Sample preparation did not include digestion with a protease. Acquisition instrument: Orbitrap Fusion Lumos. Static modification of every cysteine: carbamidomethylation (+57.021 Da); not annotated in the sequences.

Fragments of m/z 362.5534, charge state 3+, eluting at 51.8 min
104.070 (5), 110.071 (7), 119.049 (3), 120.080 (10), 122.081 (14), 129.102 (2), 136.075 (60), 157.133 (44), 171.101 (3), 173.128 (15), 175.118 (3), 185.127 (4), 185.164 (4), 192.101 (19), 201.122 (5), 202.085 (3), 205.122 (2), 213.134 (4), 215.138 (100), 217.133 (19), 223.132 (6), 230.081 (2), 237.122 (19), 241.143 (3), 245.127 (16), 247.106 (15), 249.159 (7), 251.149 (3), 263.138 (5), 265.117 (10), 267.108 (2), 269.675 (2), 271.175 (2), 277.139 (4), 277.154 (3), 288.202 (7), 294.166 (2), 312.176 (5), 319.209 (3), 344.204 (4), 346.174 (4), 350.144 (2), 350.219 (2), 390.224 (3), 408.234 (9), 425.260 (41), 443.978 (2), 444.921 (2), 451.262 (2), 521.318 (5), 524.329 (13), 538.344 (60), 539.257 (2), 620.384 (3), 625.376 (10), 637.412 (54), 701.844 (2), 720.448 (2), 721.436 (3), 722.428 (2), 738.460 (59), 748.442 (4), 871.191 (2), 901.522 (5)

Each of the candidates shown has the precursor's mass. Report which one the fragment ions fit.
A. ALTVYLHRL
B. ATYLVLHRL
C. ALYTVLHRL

C fits best. The matched b and y ions number 8 for A, 7 for B and 11 for C.

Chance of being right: 0.99
Fragment assignments: 110.07 imm(H), 136.08 imm(Y), 157.13 a2, 173.13 internal TV-CO, 185.13 b2, 201.12 internal TV, 213.13 y3++, 237.12 internal YT-CO, 247.11 internal YT-H2O, 249.16 internal LY-CO, 251.15 internal LH, 265.12 internal YT, 269.68 y4++, 271.18 y2-NH3, 277.15 internal LY, 288.20 y2, 294.17 internal HR, 319.21 y5++, 350.22 internal VLH, 408.23 y3-NH3, 425.26 y3, 451.26 y7++, 521.32 y4-NH3, 538.34 y4, 620.38 y5-NH3, 637.41 y5, 720.45 y6-H2O, 721.44 y6-NH3, 738.46 y6, 901.52 y7